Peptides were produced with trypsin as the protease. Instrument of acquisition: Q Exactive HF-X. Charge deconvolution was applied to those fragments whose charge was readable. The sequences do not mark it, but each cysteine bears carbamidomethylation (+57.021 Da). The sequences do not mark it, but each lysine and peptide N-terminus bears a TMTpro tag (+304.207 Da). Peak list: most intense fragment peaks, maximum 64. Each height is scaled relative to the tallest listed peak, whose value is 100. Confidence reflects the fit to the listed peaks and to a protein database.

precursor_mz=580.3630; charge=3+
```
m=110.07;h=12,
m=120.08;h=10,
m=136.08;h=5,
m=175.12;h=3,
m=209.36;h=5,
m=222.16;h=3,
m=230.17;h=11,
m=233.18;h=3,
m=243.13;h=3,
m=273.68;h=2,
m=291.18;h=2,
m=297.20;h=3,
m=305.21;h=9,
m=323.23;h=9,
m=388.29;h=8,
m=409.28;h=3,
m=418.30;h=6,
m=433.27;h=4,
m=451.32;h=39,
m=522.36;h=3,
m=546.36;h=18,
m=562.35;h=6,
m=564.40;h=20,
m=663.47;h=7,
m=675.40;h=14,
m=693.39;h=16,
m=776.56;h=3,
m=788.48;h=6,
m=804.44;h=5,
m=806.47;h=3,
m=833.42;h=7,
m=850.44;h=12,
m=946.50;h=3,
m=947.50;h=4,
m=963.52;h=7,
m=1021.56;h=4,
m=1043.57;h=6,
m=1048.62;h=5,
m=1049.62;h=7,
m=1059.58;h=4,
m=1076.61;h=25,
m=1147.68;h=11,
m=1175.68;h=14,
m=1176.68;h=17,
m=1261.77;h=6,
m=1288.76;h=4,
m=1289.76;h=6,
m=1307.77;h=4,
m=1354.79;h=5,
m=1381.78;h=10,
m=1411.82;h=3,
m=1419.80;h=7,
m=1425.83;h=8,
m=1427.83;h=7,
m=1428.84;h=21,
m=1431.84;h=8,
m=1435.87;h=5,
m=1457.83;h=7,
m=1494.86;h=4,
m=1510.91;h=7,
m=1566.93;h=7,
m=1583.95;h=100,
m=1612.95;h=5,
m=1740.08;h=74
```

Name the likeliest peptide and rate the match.
MREELLVIK (99%)

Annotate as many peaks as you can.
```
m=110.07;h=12 none,
m=120.08;h=10 none,
m=136.08;h=5 none,
m=175.12;h=3 none,
m=209.36;h=5 none,
m=222.16;h=3 none,
m=230.17;h=11 none,
m=233.18;h=3 none,
m=243.13;h=3 none,
m=273.68;h=2 none,
m=291.18;h=2 none,
m=297.20;h=3 none,
m=305.21;h=9 intact tag,
m=323.23;h=9 none,
m=388.29;h=8 none,
m=409.28;h=3 none,
m=418.30;h=6 none,
m=433.27;h=4 none,
m=451.32;h=39 y1,
m=522.36;h=3 none,
m=546.36;h=18 none,
m=562.35;h=6 none,
m=564.40;h=20 y2,
m=663.47;h=7 y3,
m=675.40;h=14 none,
m=693.39;h=16 none,
m=776.56;h=3 y4,
m=788.48;h=6 none,
m=804.44;h=5 none,
m=806.47;h=3 none,
m=833.42;h=7 b4-NH3,
m=850.44;h=12 b4,
m=946.50;h=3 b5-NH3,
m=947.50;h=4 none,
m=963.52;h=7 b5,
m=1021.56;h=4 none,
m=1043.57;h=6 none,
m=1048.62;h=5 a6,
m=1049.62;h=7 none,
m=1059.58;h=4 b6-NH3,
m=1076.61;h=25 b6,
m=1147.68;h=11 a7,
m=1175.68;h=14 b7,
m=1176.68;h=17 b7 isotope,
m=1261.77;h=6 none,
m=1288.76;h=4 b8,
m=1289.76;h=6 b8 isotope,
m=1307.77;h=4 none,
m=1354.79;h=5 none,
m=1381.78;h=10 none,
m=1411.82;h=3 none,
m=1419.80;h=7 none,
m=1425.83;h=8 none,
m=1427.83;h=7 none,
m=1428.84;h=21 none,
m=1431.84;h=8 none,
m=1435.87;h=5 none,
m=1457.83;h=7 none,
m=1494.86;h=4 none,
m=1510.91;h=7 none,
m=1566.93;h=7 none,
m=1583.95;h=100 none,
m=1612.95;h=5 none,
m=1740.08;h=74 none
```